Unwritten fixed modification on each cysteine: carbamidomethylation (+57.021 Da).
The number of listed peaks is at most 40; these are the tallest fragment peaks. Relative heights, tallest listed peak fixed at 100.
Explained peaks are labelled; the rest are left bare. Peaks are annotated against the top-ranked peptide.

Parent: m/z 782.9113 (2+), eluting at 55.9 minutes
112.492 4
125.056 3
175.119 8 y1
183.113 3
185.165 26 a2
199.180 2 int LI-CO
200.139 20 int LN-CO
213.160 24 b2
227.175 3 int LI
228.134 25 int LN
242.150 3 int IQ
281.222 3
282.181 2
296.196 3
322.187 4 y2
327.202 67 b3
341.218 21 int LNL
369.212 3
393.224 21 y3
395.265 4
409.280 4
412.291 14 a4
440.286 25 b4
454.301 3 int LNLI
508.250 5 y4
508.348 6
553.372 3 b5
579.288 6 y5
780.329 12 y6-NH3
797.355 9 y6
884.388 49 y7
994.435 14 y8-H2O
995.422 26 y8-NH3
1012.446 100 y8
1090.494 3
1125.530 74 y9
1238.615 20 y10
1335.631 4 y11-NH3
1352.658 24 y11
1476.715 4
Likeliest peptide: VLNLIQSW(+31.99)ADAFR
How sure: 90%
Elemental formula: C71H109N19O21; Calculated monoisotopic mass: 1563.8045 Da; Precursor mass error: +2.2 ppm; Bonds covered: 11 of 12; Source protein: Target of Myb1 membrane trafficking protein (TOM1, O60784); Taxon: Homo sapiens; Neutral mass: 1563.808 Da; Stretches of unproven order: V1-L2

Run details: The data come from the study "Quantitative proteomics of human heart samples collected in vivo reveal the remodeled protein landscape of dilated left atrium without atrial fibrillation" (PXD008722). Derived from Homo sapiens. Sample conditions: material: right atrium biopsy; clinical group: mitral valve regurgitation; fraction: 7. Proteolysis: trypsin. The spectra come from Q Exactive, and fragmentation was by HCD.